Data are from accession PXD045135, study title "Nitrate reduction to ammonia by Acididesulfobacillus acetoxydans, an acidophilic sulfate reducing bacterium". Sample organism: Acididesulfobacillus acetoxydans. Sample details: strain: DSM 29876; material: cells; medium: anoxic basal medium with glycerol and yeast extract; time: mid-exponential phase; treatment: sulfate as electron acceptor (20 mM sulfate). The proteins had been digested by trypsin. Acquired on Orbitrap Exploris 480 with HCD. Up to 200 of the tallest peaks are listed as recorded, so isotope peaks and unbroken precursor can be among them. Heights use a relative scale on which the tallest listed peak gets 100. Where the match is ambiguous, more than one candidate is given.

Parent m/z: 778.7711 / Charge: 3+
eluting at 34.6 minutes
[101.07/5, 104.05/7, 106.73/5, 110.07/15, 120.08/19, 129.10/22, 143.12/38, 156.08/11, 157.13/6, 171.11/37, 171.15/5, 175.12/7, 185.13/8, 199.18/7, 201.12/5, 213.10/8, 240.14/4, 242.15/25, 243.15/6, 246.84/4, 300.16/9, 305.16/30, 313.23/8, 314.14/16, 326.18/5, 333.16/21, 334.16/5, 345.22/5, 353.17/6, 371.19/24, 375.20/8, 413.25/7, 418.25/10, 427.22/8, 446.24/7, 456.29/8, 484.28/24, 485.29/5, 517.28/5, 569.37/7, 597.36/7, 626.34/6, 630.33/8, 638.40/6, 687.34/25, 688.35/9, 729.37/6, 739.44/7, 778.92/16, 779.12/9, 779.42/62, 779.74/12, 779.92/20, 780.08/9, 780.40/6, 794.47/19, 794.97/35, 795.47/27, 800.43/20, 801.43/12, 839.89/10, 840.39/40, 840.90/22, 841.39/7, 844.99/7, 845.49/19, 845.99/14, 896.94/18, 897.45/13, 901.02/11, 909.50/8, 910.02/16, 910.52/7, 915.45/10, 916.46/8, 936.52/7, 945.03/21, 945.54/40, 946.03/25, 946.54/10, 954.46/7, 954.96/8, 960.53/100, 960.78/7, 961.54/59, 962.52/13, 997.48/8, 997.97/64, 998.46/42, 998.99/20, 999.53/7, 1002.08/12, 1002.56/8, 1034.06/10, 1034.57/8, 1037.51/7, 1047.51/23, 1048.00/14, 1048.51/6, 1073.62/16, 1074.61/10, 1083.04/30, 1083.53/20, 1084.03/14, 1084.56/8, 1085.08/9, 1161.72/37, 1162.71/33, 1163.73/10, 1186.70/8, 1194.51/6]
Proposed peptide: AGGFIAETPTDIPVILREKLGH
Assignment confidence: probable, 90%
Mods: none | Elemental formula: C106H172N28O31 | Precursor error: +7.3 ppm | Intensity explained: 22% | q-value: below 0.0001 | Protein match: Succinate-CoA ligase (ADP-forming) (DEACI_2823, A0A8S0W4H0) | Species: Acididesulfobacillus acetoxydans | Observed mass: 2333.291 Da | Order taken from the database: A1-F4, P9-I12, P13-K19
Annotation:
101.07	a2
110.07	immonium H
120.08	immonium F
156.08	y1
213.10	y2
305.16	a4
326.18	y3
333.16	b4
334.16	b4 iso1
418.25	y7-NH3²⁺
446.24	b5
517.28	b6
729.37	b8-H2O
794.47	y14²⁺
794.97	y14²⁺ iso1
795.47	y14²⁺ iso2
844.99	y15²⁺
936.52	y17-NH3²⁺
945.03	y17²⁺
945.54	y17²⁺ iso1
946.03	y17²⁺ iso2
946.54	y17²⁺ iso3
1161.72	y10
Looks chimeric with: IAGELLPGVFQVSAR (2+), giving y1 175.12, b2 185.13, b3 242.15, b4 371.19, b5 484.28, b6 597.36, y9 960.53, y10 1073.62, y11 1186.70